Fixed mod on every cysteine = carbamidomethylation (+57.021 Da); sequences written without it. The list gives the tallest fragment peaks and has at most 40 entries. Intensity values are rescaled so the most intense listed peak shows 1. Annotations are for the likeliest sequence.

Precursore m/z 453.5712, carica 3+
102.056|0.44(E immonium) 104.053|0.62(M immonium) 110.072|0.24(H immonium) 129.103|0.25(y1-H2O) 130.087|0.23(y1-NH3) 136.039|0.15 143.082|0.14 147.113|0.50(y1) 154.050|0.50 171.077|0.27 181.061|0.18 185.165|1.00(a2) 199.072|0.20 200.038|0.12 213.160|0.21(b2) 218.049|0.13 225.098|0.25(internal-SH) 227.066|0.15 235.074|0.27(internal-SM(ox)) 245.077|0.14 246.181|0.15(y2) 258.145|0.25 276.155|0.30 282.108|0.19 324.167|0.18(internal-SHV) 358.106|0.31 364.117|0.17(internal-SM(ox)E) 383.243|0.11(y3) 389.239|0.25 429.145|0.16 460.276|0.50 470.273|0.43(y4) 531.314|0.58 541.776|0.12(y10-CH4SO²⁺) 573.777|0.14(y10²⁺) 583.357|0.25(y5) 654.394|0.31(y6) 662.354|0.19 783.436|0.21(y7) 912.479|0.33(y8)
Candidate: IVSM(ox)EEAISHVK - 99%
PTMs: oxidation on M4
Calculated mass: 1357.6912 Da
Error: +0.5 ppm
Intensity explained: 58%
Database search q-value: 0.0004
Order taken from the database: I1-V2, S3-M4

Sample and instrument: Peptides were generated by digestion with trypsin. Spectra were acquired by HCD fragmentation; the instrument was Q Exactive HF.